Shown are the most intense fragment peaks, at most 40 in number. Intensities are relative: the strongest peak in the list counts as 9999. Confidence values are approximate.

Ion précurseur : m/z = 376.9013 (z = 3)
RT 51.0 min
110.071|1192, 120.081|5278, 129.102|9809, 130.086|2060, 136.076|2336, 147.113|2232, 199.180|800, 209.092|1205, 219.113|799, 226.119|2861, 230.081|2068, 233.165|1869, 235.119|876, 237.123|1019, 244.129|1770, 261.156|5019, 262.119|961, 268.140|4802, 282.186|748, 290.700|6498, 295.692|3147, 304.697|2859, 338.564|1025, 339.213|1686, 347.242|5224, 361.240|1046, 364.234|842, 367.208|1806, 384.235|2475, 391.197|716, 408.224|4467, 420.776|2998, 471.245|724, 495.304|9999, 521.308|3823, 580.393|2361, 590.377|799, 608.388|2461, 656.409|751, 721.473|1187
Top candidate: (-17.03)-QRVKILFNK
Estimated confidence: 0.99
Modifications: cyclisation to pyroglutamate on the N-terminus | Precursor error: +0.5 ppm | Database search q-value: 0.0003 | From protein: Polypyrimidine tract-binding protein 1 (PTBP1, P26599) | Organism: Homo sapiens | Neutral mass: 1127.682 Da | Residues the ladder does not order: Q1-R2
Matched peaks: 147.113 [y1], 261.156 [y2], 408.224 [y3], 521.308 [y4], 268.140 [b2], 367.208 [b3], 495.304 [b4], 608.388 [b5], 304.697 [b5²⁺], 721.473 [b6], 361.240 [b6²⁺], 129.102 [y1-H2O], 130.086 [y1-NH3], 244.129 [y2-NH3], 391.197 [y3-NH3], 590.377 [b5-H2O], 295.692 [b5-H2O²⁺], 339.213 [a3], 580.393 [a5], 262.119 [int. FN], 120.081 [imm F]

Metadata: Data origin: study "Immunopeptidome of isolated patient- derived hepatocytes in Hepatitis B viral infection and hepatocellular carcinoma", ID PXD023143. The sample under study is from Homo sapiens. Recorded for this sample: extract: HLA-I bound peptides (immunoprecipitation). No protease step here; the peptides were measured undigested. Tandem mass spectra were obtained on Orbitrap Fusion Lumos by means of HCD fragmentation.